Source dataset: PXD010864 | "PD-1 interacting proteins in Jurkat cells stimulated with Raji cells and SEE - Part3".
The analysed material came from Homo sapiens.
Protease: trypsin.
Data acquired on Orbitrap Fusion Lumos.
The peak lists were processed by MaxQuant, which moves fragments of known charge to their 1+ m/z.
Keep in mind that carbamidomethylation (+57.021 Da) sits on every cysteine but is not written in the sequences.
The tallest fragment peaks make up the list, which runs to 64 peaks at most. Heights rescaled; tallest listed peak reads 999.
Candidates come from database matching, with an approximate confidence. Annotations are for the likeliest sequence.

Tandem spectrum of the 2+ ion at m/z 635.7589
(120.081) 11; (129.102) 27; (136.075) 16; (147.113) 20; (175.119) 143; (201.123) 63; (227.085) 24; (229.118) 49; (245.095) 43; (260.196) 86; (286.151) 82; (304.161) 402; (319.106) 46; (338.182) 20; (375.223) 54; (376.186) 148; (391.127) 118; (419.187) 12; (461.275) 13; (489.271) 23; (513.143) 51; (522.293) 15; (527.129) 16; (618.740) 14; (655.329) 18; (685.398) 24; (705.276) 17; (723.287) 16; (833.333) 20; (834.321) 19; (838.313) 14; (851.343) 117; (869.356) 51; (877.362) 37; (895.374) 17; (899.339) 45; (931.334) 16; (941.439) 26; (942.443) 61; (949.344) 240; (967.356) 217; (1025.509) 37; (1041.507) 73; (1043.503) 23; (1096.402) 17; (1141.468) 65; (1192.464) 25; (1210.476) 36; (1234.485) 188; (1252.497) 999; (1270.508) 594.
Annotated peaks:
y1 +R 175.119
y2 +E 304.161
y3 +D 419.187
y7 899.339
y9 +LE 1141.468
b6 723.287
b8 +ED 967.356
b9 +E 1096.402
y2-H2O 286.151
b6-H2O 705.276
b7-H2O 834.321
b8-H2O 949.344
p 1270.508
Putative peptide: ELEAELEDER with a calcium ion in place of two protons (+37.947 Da); the site is not settled
Confidence in the match: 0.90
Source protein: Myosin-10 (MYH10, P35580)
Taxon: Homo sapiens
Neutral mass: 1269.503 Da